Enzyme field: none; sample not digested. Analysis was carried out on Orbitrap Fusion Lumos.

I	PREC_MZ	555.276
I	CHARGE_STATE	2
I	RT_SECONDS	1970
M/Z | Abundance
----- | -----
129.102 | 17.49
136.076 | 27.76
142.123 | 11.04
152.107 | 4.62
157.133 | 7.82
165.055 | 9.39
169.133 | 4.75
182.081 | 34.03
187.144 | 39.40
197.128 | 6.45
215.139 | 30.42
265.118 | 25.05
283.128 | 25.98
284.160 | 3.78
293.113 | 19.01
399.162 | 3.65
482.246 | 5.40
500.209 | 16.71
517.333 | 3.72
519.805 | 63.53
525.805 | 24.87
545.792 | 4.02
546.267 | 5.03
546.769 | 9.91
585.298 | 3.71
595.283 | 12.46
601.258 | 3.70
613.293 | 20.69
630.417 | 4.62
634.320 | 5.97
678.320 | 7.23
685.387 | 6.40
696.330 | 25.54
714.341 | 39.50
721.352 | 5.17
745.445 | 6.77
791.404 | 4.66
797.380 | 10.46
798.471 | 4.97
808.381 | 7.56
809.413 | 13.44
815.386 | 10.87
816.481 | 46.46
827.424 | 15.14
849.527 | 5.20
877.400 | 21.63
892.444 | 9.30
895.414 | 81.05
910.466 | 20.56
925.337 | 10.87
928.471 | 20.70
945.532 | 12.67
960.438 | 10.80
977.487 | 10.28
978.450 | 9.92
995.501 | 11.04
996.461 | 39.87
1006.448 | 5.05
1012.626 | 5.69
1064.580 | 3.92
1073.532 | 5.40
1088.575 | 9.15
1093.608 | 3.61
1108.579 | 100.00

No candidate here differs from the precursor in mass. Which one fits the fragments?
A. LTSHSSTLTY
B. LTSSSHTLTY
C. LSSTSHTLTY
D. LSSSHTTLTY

B.

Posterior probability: 99%
Assigned peaks:
136.076 Y immonium
182.081 y1
187.144 a2
197.128 b2-H2O
215.139 b2
265.118 y2-H2O
283.128 y2
284.160 b3-H2O
399.162 int(SSSH)
546.267 precursor-H2O^2
585.298 a6
595.283 b6-H2O
613.293 b6
634.320 y5
696.330 b7-H2O
714.341 b7
721.352 y6
808.381 y7
809.413 b8-H2O
827.424 b8
877.400 y8-H2O
895.414 y8
910.466 b9-H2O
928.471 b9
978.450 y9-H2O
996.461 y9
Likely interfering peptide: YEADLKKEI (2+), giving b2 293.113, y4 517.333, y5 630.417, y6 745.445, y7 816.481, b8 977.487